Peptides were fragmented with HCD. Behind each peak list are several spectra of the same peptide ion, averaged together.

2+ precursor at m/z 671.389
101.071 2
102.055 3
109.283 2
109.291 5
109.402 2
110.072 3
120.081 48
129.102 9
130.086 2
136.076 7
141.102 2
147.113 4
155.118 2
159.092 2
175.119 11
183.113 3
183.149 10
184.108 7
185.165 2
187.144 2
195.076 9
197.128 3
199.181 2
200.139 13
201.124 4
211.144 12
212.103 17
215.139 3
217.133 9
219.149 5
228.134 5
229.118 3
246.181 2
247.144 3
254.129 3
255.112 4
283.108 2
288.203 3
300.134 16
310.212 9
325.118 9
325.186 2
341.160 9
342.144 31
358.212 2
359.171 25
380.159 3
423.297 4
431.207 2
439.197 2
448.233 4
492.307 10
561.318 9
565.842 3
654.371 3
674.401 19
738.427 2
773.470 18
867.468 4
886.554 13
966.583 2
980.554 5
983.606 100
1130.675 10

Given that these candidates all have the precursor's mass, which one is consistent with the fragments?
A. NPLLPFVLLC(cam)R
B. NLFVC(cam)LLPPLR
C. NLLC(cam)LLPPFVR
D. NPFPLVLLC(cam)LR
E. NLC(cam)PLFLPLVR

Best fit: D
b and y ions that find a matching peak: 7 for A, 3 for B, 2 for C, 13 for D and 2 for E.

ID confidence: 0.99
Fragment matches: [(120.081, "imm F"), (175.119, "y1"), (183.149, "internal PL-CO"), (184.108, "a2"), (195.076, "b2-NH3"), (211.144, "internal PL"), (212.103, "b2"), (288.203, "y2"), (310.212, "internal PLV"), (341.160, "b3-H2O"), (342.144, "b3-NH3"), (358.212, "internal FPL"), (359.171, "b3"), (423.297, "internal PLVL"), (431.207, "y3-NH3"), (439.197, "b4-NH3"), (448.233, "y3"), (492.307, "y8^2+"), (561.318, "y4"), (565.842, "y9^2+"), (674.401, "y5"), (773.470, "y6"), (886.554, "y7"), (966.583, "y8-NH3"), (983.606, "y8"), (1130.675, "y9")]